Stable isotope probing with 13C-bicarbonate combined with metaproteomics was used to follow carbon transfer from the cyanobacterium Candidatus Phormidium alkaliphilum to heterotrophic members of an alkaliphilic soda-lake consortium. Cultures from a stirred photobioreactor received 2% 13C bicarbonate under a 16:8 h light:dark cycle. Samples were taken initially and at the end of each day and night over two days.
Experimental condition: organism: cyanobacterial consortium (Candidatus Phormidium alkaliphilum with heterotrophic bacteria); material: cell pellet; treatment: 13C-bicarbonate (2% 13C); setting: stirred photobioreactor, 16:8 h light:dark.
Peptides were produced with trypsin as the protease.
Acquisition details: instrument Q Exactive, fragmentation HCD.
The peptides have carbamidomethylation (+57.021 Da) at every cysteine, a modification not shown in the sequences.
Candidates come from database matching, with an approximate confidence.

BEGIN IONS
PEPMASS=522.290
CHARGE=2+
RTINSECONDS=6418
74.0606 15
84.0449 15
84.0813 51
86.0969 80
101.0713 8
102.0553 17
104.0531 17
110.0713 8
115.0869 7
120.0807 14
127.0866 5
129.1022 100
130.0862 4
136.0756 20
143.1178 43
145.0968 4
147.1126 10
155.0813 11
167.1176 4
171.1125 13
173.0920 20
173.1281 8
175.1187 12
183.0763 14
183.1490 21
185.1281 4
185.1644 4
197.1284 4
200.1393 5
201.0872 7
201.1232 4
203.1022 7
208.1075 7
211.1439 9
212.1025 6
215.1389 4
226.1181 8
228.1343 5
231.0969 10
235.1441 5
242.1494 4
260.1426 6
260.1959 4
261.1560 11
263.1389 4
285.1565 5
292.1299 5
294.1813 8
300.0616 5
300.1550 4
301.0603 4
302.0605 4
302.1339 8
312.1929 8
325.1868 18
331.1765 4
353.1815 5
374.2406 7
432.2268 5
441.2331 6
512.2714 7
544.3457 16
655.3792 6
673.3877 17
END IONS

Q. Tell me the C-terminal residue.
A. Lysine (K).

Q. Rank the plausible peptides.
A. {"EAGIEGINIK": "confident, 99%"}

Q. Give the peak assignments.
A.
147.1126: y1
260.1959: y2
374.2406: y3
544.3457: y5
673.3877: y6
201.0872: b2
129.1022: y1-18
130.0862: y1-17
655.3792: y6-18
183.0763: b2-18
353.1815: b4-18
102.0553: a1
173.0920: a2
242.1494: AGI internal
285.1565: GIN internal
300.1550: GIE internal
84.0449: imm E-18
84.0813: imm K-17
86.0969: imm L/I

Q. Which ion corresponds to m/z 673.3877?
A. The identity of the m/z 673.3877 peak is y6: the last 6 residues (EGINIK), charge 1+.

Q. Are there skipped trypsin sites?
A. There are none.

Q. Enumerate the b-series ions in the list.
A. b2.

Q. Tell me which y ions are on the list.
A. y1, y2, y3, y5 and y6.